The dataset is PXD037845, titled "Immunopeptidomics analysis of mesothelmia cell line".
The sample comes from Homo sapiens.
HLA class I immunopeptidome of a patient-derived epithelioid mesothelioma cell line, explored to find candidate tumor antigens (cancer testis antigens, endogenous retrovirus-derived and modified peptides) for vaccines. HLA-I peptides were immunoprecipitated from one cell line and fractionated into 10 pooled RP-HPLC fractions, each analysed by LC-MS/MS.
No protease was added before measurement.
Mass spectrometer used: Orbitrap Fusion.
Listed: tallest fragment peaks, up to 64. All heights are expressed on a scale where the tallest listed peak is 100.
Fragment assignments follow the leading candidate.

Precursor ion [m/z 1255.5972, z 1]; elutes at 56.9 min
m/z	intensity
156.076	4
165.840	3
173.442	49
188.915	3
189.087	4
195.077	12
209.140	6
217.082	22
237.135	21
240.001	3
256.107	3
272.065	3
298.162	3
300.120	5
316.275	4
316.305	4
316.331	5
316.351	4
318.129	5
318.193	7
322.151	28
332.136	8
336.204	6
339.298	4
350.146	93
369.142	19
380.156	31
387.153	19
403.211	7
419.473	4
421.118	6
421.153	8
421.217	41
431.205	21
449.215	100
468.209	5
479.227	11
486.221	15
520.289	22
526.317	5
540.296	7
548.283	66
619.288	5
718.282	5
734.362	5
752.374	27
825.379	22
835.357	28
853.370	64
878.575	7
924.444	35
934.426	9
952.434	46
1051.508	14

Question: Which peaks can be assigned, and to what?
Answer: a2 189.087, b2 217.082, b3 318.129, HVV internal 336.204, PDH internal 350.146, VPDH internal 449.215, b5-H2O 486.221, y4 540.296, PDHVV internal 548.283, y6-H2O 734.362, y6 752.374, a8 825.379, b8-H2O 835.357, b8 853.370, a9 924.444, b9-H2O 934.426, b9 952.434, b10 1051.508

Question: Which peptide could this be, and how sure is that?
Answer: SETSVPDHVVW
Conf.: firm
Alternatives: none found

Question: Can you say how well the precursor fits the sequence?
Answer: From the calculated m/z, 1255.5953, an error of +1.5 ppm follows.

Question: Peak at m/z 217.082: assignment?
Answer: m/z 217.082 = b2; the first 2 residues (SE), charge 1+.

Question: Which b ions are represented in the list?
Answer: b2, b3, b8, b9 and b10.

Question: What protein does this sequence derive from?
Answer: Interferon-induced transmembrane protein 2 (IFITM2, Q01629), residues 49 to 59; the same sequence is also encoded elsewhere (other genes: 2).